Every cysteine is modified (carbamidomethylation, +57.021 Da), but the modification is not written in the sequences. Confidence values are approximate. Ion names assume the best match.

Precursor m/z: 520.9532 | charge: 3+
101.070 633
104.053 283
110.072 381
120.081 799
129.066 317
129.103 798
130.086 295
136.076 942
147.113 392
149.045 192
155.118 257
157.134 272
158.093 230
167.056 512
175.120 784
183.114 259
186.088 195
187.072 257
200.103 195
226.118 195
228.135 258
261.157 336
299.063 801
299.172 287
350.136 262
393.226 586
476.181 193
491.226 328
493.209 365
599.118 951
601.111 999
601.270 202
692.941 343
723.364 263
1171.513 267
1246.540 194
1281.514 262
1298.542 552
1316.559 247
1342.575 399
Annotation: 147.113 = y1, 261.157 = y2, 723.364 = y6, 129.066 = b2, 200.103 = b3, 129.103 = y1-H2O, 130.086 = y1-NH3, 101.070 = a2, 299.172 = internal ALN, 350.136 = internal GEY, 136.076 = imm(Y)
Peptide matches:
* GAALNAVQIGEYLNK | 90%
Theoretical neutral mass: 1559.8308 Da
Matched intensity: 29%
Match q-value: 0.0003
Observed mass: 1559.838 Da

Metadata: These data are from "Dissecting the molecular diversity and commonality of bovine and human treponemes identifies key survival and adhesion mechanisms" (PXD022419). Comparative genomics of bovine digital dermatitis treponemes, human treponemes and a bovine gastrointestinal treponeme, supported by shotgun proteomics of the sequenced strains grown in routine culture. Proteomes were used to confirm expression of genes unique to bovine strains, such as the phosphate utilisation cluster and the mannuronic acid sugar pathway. Conditions of this sample: material: cell pellet. Protein cleavage by trypsin. Instrument = Q Exactive.